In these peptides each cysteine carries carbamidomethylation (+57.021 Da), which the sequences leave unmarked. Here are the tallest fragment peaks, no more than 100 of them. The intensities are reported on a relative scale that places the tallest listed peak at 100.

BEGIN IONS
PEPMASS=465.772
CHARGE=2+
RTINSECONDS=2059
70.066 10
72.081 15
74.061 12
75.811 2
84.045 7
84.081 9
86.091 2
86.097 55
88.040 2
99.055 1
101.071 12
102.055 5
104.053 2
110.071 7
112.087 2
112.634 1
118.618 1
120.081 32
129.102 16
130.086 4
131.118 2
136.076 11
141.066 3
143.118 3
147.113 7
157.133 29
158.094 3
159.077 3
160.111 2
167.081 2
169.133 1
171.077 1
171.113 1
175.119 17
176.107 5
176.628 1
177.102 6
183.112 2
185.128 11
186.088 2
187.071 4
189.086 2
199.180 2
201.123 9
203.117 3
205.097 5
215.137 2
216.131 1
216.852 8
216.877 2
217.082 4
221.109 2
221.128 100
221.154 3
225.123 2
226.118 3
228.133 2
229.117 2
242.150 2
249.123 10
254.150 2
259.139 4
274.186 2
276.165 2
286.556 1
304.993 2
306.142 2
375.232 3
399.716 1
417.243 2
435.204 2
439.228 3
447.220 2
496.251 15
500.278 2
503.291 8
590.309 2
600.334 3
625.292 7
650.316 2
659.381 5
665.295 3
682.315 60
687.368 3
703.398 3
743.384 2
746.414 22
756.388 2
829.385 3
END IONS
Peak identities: y_1 +R = 175.119, y_2 +V = 274.186, y_3 +T = 375.232, y_4 +Q = 503.291, y_6 +GV = 659.381, y_7 +S = 746.414, b_2 +AL = 185.128, y_1-NH3 = 158.094, b_3-H2O = 254.150, a_2 = 157.133, immonium V = 72.081, immonium T = 74.061, immonium Q-NH3 = 84.045, immonium L/I = 86.097, immonium Q = 101.071, immonium R-NH3 = 112.087
Assignment: ALSGVQTVR
P(correct): 98%
Formula: C39H71N13O13 | Calculated mass: 929.5294 Da | Share of listed intensity explained: 32% | Cleavages seen: 6 of 8 | Stretches of unproven order: A1-L2, G4-V5

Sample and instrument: Protease used: trypsin. Fragment spectra were generated by HCD and measured on Q Exactive HF-X.